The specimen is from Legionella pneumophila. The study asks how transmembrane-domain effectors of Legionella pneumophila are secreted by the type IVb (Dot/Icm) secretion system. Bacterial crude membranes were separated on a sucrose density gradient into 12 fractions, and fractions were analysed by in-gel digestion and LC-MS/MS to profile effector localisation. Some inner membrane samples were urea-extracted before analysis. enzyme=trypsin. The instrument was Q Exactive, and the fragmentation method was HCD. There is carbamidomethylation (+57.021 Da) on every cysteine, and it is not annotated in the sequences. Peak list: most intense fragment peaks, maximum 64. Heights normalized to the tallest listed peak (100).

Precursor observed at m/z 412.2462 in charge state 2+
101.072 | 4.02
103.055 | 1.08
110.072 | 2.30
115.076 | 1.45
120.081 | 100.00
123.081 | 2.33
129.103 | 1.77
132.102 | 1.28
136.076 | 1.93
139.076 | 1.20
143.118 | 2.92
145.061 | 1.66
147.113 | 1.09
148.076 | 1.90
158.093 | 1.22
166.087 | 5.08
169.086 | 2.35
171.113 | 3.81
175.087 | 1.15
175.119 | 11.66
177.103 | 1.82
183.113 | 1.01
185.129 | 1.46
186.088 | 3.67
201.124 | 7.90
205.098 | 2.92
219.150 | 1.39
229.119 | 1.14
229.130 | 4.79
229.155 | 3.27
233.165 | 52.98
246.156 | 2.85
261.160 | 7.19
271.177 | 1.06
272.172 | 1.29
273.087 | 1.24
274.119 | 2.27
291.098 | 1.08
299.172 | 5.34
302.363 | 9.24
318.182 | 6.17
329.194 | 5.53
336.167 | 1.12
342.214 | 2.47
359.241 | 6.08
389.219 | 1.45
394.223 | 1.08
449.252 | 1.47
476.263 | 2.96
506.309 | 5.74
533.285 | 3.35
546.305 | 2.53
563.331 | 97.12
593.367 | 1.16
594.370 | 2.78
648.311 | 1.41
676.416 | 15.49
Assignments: 175.119 = y1, 246.156 = y2, 359.241 = y3, 506.309 = y4, 563.331 = y5, 676.416 = y6, 261.160 = b2, 318.182 = b3, 158.093 = y1-NH3, 229.130 = y2-NH3, 342.214 = y3-NH3, 546.305 = y5-NH3, 233.165 = a2, 143.118 = internal-LG-CO, 171.113 = internal-LG, 177.103 = internal-GF-CO, 185.129 = internal-IA, 205.098 = internal-GF, 389.219 = internal-GFIA, 120.081 = immonium F
Suggested sequence: FLGFIAR
ID confidence: 99%
Modified residues: none
Molecular formula: C41H62N10O8
Share of listed intensity explained: 78%
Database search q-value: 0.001
Precursor neutral mass: 822.478 Da
Residues whose order the peaks leave open: none